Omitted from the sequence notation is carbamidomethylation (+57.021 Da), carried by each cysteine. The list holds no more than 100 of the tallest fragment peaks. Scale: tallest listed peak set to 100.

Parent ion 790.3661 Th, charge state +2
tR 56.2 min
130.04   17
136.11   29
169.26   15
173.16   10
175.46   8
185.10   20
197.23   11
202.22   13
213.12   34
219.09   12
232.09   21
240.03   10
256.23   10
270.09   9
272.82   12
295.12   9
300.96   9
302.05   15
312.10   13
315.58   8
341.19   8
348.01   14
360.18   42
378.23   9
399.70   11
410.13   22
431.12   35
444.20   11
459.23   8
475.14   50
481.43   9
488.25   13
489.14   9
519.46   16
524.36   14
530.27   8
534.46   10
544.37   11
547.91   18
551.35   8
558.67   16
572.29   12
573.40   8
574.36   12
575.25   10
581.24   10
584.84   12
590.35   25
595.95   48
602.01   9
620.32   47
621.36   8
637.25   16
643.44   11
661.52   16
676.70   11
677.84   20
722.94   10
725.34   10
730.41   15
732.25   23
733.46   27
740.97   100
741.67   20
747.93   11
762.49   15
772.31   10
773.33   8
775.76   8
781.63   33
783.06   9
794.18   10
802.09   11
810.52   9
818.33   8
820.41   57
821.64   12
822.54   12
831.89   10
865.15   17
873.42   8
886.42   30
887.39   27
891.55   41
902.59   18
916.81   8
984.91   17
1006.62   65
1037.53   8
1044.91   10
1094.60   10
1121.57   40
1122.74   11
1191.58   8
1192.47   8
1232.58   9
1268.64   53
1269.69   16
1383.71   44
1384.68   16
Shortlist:
1. VPDFDDASLTENTR: 0.99
Modified residues: none
Molecular formula: C66H102N18O27
Error: +0.9 ppm
Share of listed intensity explained: 35%
Cleavages seen: 10 of 13
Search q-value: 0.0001
Observed mass: 1578.718 Da
Fragment assignments: 169.26 (a2), 197.23 (b2), 312.10 (b3), 459.23 (b4), 519.46 (y4), 574.36 (b5), 620.32 (y5), 621.36 (y5 isotope), 733.46 (y6), 740.97 (y13^2), 781.63 (parent-H2O^2), 820.41 (y7), 891.55 (y8), 1006.62 (y9), 1121.57 (y10), 1122.74 (y10 isotope), 1268.64 (y11), 1269.69 (y11 isotope), 1383.71 (y12), 1384.68 (y12 isotope)

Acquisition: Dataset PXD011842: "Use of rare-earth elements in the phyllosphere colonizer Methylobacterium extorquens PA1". The sample is from Methylorubrum extorquens PA1. Recorded for this sample: strain: PA1; material: bacterial cells; setting: in planta (Arabidopsis thaliana phyllosphere). Digestion enzyme: trypsin. Spectra from Orbitrap Fusion, fragmentation method HCD. Fragments were measured at unit resolution, so match them within 0.5 m/z.